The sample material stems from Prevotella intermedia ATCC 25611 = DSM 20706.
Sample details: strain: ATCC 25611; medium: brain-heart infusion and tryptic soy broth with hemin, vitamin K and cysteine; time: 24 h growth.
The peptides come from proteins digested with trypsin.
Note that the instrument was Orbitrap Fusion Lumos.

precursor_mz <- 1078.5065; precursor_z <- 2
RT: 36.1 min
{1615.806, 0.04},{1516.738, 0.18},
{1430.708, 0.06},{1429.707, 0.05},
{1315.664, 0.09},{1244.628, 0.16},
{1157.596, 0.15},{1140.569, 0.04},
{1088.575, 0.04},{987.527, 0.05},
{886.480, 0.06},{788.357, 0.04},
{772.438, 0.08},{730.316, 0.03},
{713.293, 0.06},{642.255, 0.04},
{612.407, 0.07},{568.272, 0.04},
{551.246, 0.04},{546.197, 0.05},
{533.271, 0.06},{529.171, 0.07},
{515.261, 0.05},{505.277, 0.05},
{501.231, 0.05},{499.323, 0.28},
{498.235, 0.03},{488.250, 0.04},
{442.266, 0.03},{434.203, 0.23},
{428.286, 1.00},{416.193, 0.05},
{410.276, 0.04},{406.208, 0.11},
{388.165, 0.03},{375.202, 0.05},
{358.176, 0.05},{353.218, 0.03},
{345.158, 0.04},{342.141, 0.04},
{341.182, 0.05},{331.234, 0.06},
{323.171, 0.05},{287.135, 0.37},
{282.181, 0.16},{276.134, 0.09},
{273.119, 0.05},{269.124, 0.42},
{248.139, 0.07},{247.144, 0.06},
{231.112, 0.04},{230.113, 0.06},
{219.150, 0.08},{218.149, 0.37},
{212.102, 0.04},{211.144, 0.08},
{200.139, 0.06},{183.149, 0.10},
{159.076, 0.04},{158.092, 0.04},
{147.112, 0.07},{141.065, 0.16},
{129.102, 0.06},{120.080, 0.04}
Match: unknown
Measured neutral mass: 2154.998 Da